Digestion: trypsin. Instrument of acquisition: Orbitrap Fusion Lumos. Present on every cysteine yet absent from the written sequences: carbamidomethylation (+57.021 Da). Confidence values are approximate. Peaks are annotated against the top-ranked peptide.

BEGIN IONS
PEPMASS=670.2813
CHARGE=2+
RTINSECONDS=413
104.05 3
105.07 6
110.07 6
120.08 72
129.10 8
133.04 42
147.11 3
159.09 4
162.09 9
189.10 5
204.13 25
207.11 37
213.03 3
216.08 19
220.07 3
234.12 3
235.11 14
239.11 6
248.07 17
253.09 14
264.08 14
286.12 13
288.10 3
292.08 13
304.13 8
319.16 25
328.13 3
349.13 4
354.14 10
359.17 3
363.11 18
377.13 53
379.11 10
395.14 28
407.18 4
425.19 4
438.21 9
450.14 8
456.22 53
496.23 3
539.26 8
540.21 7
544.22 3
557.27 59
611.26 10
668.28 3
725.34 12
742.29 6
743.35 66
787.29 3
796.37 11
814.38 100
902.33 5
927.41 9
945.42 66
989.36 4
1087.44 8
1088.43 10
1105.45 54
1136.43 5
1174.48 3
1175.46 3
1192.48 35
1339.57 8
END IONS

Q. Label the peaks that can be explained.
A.
104.05 Imm-M
110.07 Imm-H
120.08 Imm-F
129.10 y1-H2O
133.04 Imm-C(cam)
147.11 y1
159.09 Imm-W
204.13 y2
207.11 a2
220.07 internal SC-CO
235.11 b2
239.11 internal TH
248.07 internal SC
253.09 internal HD
264.08 internal CM-CO
292.08 internal CM
319.16 y3
354.14 internal THD
359.17 internal AWT
363.11 internal CMA
377.13 b3-H2O
379.11 internal SCM
395.14 b3
407.18 internal WTH-H2O
425.19 internal WTH
438.21 y4-H2O
456.22 y4
496.23 internal AWTH
539.26 y5-H2O
540.21 internal WTHD
544.22 y9-H2O++
557.27 y5
725.34 y6-H2O
743.35 y6
796.37 y7-H2O
814.38 y7
927.41 y8-H2O
945.42 y8
1087.44 y9-H2O
1088.43 y9-NH3
1105.45 y9
1136.43 b9
1174.48 y10-H2O
1192.48 y10

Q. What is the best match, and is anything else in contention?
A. {"FSCMAWTHDGK": 0.99}

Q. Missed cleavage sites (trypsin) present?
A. No site was missed.

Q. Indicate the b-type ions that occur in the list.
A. b2, b3 and b9.

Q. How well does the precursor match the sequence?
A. The calculated m/z is 670.2815, so the error is -0.4 ppm.

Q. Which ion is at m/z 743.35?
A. The ion y6 accounts for m/z 743.35: the last 6 residues (WTHDGK), charge 1+.